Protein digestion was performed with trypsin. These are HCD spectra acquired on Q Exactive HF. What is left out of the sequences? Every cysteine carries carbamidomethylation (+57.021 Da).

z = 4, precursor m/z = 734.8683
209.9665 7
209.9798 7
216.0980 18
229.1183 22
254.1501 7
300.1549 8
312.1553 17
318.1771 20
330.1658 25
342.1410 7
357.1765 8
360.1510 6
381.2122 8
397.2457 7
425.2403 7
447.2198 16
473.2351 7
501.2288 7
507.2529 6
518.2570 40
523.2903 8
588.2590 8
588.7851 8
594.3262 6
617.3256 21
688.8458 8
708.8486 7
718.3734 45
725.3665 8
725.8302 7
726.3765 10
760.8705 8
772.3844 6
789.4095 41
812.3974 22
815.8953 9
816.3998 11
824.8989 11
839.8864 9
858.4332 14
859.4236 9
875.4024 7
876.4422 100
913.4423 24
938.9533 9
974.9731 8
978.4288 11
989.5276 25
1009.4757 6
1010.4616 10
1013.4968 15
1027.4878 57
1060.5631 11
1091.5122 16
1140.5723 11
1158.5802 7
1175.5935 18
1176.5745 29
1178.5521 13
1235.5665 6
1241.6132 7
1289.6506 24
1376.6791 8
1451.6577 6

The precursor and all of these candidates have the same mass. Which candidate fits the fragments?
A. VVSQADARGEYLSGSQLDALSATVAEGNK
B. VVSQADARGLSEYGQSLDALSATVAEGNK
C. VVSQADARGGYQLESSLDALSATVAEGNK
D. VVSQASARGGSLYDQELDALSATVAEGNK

Result: A, VVSQADARGEYLSGSQLDALSATVAEGNK.

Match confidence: 0.99
Ions assigned: 318.1771 [y3+ +GNK]; 447.2198 [y4+ +E]; 518.2570 [y5+ +A]; 617.3256 [y6+ +V]; 718.3734 [y7+ +T]; 789.4095 [y8+ +A]; 876.4422 [y9+ +S]; 989.5276 [y10+ +L]; 1060.5631 [y11+ +A]; 1175.5935 [y12+ +D]; 913.4423 [y27+++]; 1013.4968 [b10+]; 507.2529 [b10++]; 1176.5745 [b11+ +Y]; 588.7851 [b11++]; 1289.6506 [b12+ +L]; 1376.6791 [b13+ +S]; 688.8458 [b13++]; 760.8705 [b15++ +GS]; 824.8989 [b16++ +Q]; 938.9533 [b18++ +LD]; 501.2288 [y5-NH3+]; 772.3844 [y8-NH3+]; 858.4332 [y9-H2O+]; 859.4236 [y9-NH3+]; 815.8953 [b16-H2O++]; 216.0980 [SQ internal]; 300.1549 [LDA internal]; 357.1765 [QLD internal]; 360.1510 [SGSQ internal]; 816.3998 [b16-H2O++ 13C]
Probable second peptide in the scan: LDTINTSMAAAFSK/2 at m/z 735.37, with 229.1183 [b2+]; 330.1658 [b3+]; 381.2122 [y3+]; 523.2903 [y5+]; 594.3262 [y6+]; 725.3665 [y7+]; 812.3974 [y8+]; 1027.4878 [y10+]; 1140.5723 [y11+]; 1241.6132 [y12+]